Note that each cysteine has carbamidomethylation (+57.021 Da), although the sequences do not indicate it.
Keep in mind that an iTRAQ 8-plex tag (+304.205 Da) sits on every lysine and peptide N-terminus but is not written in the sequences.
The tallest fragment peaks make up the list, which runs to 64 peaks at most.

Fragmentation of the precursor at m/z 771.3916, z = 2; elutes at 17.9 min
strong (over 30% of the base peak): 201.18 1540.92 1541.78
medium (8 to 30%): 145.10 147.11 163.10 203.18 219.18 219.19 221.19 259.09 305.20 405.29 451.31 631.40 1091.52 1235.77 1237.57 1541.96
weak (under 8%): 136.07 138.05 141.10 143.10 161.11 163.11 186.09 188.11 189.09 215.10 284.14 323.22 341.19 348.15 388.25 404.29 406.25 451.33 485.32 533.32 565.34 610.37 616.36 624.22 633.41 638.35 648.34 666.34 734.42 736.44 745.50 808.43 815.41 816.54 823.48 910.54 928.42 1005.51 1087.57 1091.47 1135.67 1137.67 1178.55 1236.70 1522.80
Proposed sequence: TMEMMYK
Assignment confidence: 90%
Chemical formula: C53[13C]14H112N14[15N]2O18S3
Matched intensity: 17%
Bond coverage: 5 of 6
Order not fixed by the main ion series: none
Fragment matches: 451.31 is y1; 1005.51 is y5; 406.25 is b1; 666.34 is b3; 928.42 is b5; 1091.47 is b6; 648.34 is b3-H2O; 638.35 is a3; 1541.78 is parent; 136.07 is Imm-Y

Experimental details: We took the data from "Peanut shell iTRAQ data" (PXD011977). The sample comes from Arachis hypogaea. Experimental condition: run type: fraction series; material: shell; extract: high-pH reversed-phase peptide fraction; itraq channels: mixed treatment conditions. The digestion used trypsin. Run on TripleTOF 5600.